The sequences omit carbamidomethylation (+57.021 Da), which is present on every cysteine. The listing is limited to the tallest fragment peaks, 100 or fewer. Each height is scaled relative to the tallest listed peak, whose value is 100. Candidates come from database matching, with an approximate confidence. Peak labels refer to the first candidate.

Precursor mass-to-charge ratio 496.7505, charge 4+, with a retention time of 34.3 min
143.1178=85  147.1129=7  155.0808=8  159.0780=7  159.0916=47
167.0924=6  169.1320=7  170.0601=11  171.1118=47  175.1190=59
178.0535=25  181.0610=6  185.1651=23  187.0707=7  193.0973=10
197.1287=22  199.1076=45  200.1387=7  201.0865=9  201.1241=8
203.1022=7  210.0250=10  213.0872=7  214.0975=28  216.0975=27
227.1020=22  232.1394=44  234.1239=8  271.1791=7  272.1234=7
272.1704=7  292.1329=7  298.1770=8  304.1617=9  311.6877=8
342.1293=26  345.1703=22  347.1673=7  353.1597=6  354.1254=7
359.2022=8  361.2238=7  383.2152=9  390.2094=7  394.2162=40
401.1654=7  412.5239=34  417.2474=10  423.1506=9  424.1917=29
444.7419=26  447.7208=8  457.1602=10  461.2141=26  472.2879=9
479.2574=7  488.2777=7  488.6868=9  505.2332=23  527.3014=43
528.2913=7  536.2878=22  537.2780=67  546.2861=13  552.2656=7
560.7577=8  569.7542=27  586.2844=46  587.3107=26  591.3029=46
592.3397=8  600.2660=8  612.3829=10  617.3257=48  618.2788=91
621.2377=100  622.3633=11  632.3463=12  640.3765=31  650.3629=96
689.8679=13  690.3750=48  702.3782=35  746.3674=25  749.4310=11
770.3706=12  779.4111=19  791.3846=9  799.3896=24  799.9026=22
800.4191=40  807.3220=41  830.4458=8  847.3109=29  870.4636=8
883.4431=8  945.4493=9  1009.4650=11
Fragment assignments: {"y1": 175.1190, "y4": 536.2878, "y6": 779.4111, "y6²⁺": 390.2094, "y7²⁺": 447.7208, "y8": 1009.4650, "y8²⁺": 505.2332, "y9²⁺": 569.7542, "y10²⁺": 618.2788, "y10³⁺": 412.5239, "b2": 159.0780, "b3": 216.0975, "b4": 353.1597, "b5": 424.1917, "b6": 537.2780, "b7": 650.3629, "b8": 749.4310, "y3-CH4SO": 359.2022, "y3-H2O²⁺": 203.1022, "y4-CH4SO": 472.2879, "y5-CH4SO": 587.3107, "y9-H2O²⁺": 560.7577, "y10-CH4SO²⁺": 586.2844, "b7-H2O": 632.3463, "b10-H2O²⁺": 479.2574, "a7": 622.3633, "int PED": 342.1293, "int PEDD": 457.1602}
Leading candidate: TGGHALLVPEDDKDLM(ox)TR
Estimated probability: 0.99
Precursor mass error: -0.1 ppm
Matched intensity: 34%
Bond coverage: 13 of 17
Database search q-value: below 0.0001
Organism: Amycolatopsis mediterranei
Order not shown by the fragments: T1-G2, K13-D14, L15-T17

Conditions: The sample was obtained from Amycolatopsis mediterranei S699. Sample details: material: cells. The digesting enzyme was trypsin. Instrument for these spectra: Q Exactive.